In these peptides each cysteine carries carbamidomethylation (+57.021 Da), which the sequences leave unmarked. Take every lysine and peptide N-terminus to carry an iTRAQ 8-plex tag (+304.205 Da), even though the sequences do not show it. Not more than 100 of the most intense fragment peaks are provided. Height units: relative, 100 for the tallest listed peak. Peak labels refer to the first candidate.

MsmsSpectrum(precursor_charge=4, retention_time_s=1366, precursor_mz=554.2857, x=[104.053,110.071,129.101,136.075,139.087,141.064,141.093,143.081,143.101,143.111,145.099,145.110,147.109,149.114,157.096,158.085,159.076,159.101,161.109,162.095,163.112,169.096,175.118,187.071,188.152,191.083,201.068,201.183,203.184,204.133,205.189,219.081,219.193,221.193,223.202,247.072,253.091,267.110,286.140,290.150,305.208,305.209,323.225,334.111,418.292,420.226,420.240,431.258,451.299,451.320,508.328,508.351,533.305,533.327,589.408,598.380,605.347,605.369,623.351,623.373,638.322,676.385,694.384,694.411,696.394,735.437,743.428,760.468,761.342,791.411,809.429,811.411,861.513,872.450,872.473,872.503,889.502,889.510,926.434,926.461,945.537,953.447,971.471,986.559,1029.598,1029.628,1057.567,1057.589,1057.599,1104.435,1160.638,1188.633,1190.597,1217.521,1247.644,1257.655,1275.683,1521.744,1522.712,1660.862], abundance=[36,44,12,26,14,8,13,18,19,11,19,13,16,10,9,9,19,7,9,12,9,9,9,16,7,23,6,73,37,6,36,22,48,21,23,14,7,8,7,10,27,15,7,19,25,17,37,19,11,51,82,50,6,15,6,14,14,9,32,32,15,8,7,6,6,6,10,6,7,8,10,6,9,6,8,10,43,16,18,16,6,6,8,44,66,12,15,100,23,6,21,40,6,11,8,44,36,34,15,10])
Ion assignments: {"y1": 451.32, "b1": 418.29, "b4": 760.47, "b5": 889.50, "b6": 986.56, "b7": 1057.60, "b8": 1188.63, "b9": 1275.68, "b11": 1521.74, "y3-NH3": 605.35, "y4-NH3": 676.39, "y5-NH3": 791.41, "b4-NH3": 743.43, "b5-NH3": 872.47, "b9-H2O": 1257.66, "a5": 861.51, "a7": 1029.60, "a8": 1160.64, "imm. M": 104.05}
Leading candidate: LGREEPAMSMDANGK [fairly high, 90%]
Molecular formula: C78[13C]14H156N26[15N]2O30S2 | Bonds covered: 9 of 14 | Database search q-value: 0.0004 | Organism: Felis catus | Neutral mass: 2213.114 Da

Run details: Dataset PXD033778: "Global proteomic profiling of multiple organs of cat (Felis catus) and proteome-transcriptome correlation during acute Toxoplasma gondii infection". The sample analysed here came from Felis catus. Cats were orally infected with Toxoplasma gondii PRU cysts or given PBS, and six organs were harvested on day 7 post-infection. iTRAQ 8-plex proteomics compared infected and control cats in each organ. Experimental condition: time: 7 days post-infection. Peptides were produced with trypsin as the protease. Run on TripleTOF 5600.